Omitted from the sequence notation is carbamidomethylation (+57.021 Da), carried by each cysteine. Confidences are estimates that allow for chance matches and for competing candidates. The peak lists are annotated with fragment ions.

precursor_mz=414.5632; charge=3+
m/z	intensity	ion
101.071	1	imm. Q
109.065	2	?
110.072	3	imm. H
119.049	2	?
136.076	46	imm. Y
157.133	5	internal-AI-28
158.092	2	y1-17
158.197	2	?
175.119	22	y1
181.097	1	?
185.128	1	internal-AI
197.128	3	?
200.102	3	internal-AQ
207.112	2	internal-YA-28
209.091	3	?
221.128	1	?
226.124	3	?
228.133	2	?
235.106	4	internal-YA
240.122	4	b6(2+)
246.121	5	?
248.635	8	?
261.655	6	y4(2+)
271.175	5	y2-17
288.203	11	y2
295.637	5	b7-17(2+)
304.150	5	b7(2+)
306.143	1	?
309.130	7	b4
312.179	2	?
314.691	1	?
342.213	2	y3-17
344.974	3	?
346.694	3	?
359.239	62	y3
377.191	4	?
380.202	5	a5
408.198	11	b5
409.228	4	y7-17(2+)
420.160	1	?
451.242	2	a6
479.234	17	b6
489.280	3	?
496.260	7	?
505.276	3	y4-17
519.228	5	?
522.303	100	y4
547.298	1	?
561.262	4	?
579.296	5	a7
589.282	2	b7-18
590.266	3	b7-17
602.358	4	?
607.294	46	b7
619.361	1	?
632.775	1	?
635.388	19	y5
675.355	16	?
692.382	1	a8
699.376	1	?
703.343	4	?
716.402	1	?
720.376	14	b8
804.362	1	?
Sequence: GGGHVAQIYAIR
How sure: 99%
Theoretical neutral mass: 1240.6677 Da; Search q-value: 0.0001; Measured neutral mass: 1240.668 Da

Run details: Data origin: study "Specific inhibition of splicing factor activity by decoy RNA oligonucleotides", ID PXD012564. Source species: Homo sapiens. Experimental condition: strain: HEK293; material: nuclear extract; extract: biotinylated RNA oligonucleotide pull-down. The digesting enzyme was trypsin. The instrument used was Q Exactive. Multiply charged fragments may be listed at their singly charged m/z, since the data were charge-deconvoluted.